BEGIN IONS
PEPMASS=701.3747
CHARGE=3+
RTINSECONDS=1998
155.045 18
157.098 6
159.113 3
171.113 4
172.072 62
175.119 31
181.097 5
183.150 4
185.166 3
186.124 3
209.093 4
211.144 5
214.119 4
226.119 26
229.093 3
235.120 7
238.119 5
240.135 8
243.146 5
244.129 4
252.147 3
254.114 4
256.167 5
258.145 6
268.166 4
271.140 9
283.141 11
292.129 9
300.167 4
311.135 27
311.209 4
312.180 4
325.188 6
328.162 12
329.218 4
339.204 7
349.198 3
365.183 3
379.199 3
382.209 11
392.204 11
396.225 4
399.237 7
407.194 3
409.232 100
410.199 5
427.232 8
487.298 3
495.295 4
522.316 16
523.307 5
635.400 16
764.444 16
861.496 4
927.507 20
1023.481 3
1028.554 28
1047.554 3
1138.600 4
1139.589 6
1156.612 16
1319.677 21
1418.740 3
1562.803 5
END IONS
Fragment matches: 409.23: y3+, 172.07: b2+, 175.12: y1+, 1028.55: y8+, 311.14: b4-NH3+, 226.12: GSV-H2O internal, 1319.68: y10+, 927.51: y7+, 155.05: b2-NH3+, 1156.61: y9+, 522.32: y4+, 764.44: y6+, 635.40: y5+, 328.16: b4+, 392.20: y3-NH3+, 292.13: YQ internal, 271.14: b3+, 427.23: b5+, 240.14: IGS-H2O internal, 235.12: PH internal, 399.24: a5+, 157.10: VG internal, 1139.59: y9-NH3+, 258.15: IGS internal, 211.14: IP internal, 256.17: VGV internal, 243.15: a3+, 1562.80: y13+, 171.11: IG internal, 244.13: GSV internal, 214.12: NV internal, 254.11: b3-NH3+, 1138.60: y9-H2O+, 312.18: y2+, 300.17: a4+, 183.15: IP-CO internal, 186.12: NV-CO internal, 407.19: GSVY internal, 1418.74: y11+
Peptide call: GNVGVIGSVYQTYELIPHR, 99%
PTMs: none
Precursor mass error: +3.2 ppm
Share of listed intensity explained: 83%
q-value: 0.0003
Protein: Transporter (NITMOv2_1616, A0A0K2GAS0)
Position in protein: 197-215
Organism: Nitrospira moscoviensis
Neutral mass: 2101.102 Da
Order taken from the database: G1-N2, G7-S8

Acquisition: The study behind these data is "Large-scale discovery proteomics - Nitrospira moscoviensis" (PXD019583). Material from Nitrospira moscoviensis was analysed. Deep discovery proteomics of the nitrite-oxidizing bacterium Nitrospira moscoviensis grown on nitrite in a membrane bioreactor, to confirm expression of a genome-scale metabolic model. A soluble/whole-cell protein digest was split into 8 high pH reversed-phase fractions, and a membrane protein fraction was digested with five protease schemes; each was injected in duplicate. Sample conditions: strain: M-1; genome: NZ_CP011801.1; material: cells; medium: NOB mineral salts medium with nitrite; setting: membrane bioreactor, steady state; extract: membrane protein fraction (DDM solubilised). Enzymatic digestion was performed using trypsin. Spectra were acquired on Q Exactive.